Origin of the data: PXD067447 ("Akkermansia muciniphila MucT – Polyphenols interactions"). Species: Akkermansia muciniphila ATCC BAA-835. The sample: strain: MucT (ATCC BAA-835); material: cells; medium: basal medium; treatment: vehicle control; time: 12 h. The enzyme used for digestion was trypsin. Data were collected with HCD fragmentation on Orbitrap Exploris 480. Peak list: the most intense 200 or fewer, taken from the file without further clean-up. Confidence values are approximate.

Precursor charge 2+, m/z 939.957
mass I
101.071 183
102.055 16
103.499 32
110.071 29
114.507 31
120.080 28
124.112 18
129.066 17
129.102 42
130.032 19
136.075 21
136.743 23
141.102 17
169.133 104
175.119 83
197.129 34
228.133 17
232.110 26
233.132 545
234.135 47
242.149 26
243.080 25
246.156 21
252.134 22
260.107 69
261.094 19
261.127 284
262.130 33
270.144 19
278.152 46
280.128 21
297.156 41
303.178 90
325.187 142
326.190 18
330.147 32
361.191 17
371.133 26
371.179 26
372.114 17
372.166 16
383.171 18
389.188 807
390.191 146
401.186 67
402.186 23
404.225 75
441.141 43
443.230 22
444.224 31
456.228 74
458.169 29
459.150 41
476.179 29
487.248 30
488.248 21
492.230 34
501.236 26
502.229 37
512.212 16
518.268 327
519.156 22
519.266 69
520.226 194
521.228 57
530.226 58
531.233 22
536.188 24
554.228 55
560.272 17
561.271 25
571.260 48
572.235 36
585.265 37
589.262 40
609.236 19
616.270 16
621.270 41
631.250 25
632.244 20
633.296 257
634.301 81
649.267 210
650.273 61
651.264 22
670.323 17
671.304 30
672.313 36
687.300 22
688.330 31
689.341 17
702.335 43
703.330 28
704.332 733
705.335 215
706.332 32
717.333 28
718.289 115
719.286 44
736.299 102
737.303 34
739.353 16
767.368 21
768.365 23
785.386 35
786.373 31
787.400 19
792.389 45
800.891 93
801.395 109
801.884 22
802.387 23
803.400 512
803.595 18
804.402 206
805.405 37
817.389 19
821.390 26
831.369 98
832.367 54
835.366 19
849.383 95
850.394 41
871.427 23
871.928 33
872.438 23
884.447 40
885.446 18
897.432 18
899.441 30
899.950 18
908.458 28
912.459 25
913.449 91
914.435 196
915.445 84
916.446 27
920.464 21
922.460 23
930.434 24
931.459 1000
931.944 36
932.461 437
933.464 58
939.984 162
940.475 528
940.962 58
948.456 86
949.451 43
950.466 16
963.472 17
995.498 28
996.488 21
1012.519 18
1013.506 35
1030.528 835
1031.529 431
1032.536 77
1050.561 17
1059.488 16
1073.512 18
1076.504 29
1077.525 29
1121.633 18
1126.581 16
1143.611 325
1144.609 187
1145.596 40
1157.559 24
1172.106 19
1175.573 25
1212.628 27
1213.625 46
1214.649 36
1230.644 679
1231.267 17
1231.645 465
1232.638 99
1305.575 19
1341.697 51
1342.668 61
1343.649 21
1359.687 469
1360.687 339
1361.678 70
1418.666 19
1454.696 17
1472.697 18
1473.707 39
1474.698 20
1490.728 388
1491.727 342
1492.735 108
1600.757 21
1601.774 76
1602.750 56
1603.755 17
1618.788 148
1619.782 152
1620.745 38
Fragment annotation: {"931.46": "y9", "1030.53": "y10", "389.19": "b3", "704.33": "y7", "1230.64": "y12", "233.13": "a2", "803.40": "y8", "1359.69": "y13", "1231.65": "y12+i", "932.46": "y9+i", "1031.53": "y10+i", "1490.73": "y14", "1491.73": "y14+i", "1360.69": "y13+i", "518.27": "y5", "1143.61": "y11", "261.13": "b2", "633.30": "y6", "705.34": "y7+i", "649.27": "b5", "804.40": "y8+i", "914.44": "y9-NH3", "520.23": "b4", "1144.61": "y11+i", "101.07": "immonium Q", "1619.78": "y15+i", "1618.79": "y15", "390.19": "b3+i", "325.19": "b3-CH4SO", "718.29": "b6-H2O", "801.40": "y15-H2O^2+i", "1492.74": "y14+2i", "736.30": "b6", "1232.64": "y12+2i", "831.37": "b7-H2O", "849.38": "b7", "800.89": "y15-H2O^2", "913.45": "y9-H2O", "303.18": "y3", "948.46": "b8", "915.45": "y9-NH3+i", "175.12": "y1", "634.30": "y6+i", "1032.54": "y10+2i", "404.23": "y4", "456.23": "b4-CH4SO", "1361.68": "y13+2i", "260.11": "int. QM", "650.27": "b5+i", "1342.67": "y13-NH3", "933.46": "y9+2i", "521.23": "b4+i", "832.37": "b7-H2O+i", "234.14": "a2+i", "1213.63": "y12-NH3", "719.29": "b6-H2O+i", "621.27": "a5", "850.39": "b7+i", "1473.71": "y14-NH3", "585.27": "b5-CH4SO", "805.41": "y8+2i", "1013.51": "y10-NH3", "785.39": "y8-H2O", "737.30": "b6+i", "492.23": "a4", "197.13": "b2-CH4SO", "262.13": "b2+i", "786.37": "y8-NH3", "1076.50": "b9", "476.18": "int. QMES", "1212.63": "y12-H2O", "916.45": "y9-NH3+2i", "242.15": "int. IQ", "501.24": "y5-NH3", "232.11": "int. QM-CO", "821.39": "a7", "1175.57": "b10", "1157.56": "b10-H2O", "930.43": "b8-H2O", "687.30": "y7-NH3", "246.16": "y2", "632.24": "b5-NH3", "1474.70": "y14-NH3+i", "1012.52": "y10-H2O", "326.19": "b3-CH4SO+i", "228.13": "int. VQ", "361.19": "a3", "129.07": "int. GA", "616.27": "y6-NH3", "102.06": "immonium E", "1126.58": "y11-NH3", "1059.49": "b9-NH3"}
Ranked matches:
#1 M[Oxidation]IQMESLVQVADNTGAR 99%
Formula: C76H131N23O28S2
Intensity explained: 79%
Cleavages seen: 15 of 16
Species: Akkermansia muciniphila
Neutral mass: 1877.899 Da